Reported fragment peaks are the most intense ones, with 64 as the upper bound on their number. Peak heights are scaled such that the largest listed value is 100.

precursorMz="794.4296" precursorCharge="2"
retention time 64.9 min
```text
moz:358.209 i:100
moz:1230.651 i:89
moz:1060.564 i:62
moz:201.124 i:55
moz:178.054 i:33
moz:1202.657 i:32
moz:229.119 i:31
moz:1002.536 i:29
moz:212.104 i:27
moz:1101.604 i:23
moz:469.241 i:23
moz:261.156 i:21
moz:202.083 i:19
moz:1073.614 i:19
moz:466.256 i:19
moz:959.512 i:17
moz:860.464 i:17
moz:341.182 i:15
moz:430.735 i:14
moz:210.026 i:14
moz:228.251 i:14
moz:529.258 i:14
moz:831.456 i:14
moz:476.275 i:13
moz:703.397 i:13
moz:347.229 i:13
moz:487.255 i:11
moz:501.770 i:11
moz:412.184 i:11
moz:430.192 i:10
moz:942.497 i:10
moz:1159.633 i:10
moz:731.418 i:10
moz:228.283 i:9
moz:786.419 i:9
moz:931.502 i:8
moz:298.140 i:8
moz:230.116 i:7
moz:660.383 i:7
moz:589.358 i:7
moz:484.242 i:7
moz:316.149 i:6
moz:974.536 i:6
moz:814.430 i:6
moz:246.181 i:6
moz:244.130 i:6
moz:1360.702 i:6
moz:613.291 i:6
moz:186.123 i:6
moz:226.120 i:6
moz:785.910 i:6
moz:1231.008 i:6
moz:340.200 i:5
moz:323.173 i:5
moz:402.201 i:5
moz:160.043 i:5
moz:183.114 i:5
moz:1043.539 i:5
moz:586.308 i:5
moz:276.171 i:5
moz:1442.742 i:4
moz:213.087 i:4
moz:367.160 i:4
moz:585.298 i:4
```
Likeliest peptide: (cam)-RVSFIAEAAVEPNK, 0.40; or another sequence or form, 0.60
Precursor neutral mass: 1586.845 Da
Fragment matches: 261.156 y2; 358.209 y3; 487.255 y4; 660.383 b5; 731.418 b6; 860.464 b7; 430.735 b7^2+; 931.502 b8; 466.256 b8^2+; 1002.536 b9; 501.770 b9^2+; 1101.604 b10; 1230.651 b11; 244.130 y2-NH3; 340.200 y3-H2O; 341.182 y3-NH3; 469.241 y4-H2O; 586.308 y11-NH3^2+; 974.536 a9; 1073.614 a10; 1202.657 a11; 785.910 precursor-NH3^2+; 201.124 int. VE-CO; 212.104 int. PN; 229.119 int. VE; 786.419 precursor-NH3^2+ M+1

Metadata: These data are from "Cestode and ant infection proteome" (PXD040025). The sample under study is from Temnothorax nylanderi. Proteolysis: trypsin. Instrument and fragmentation method: Q Exactive HF, HCD.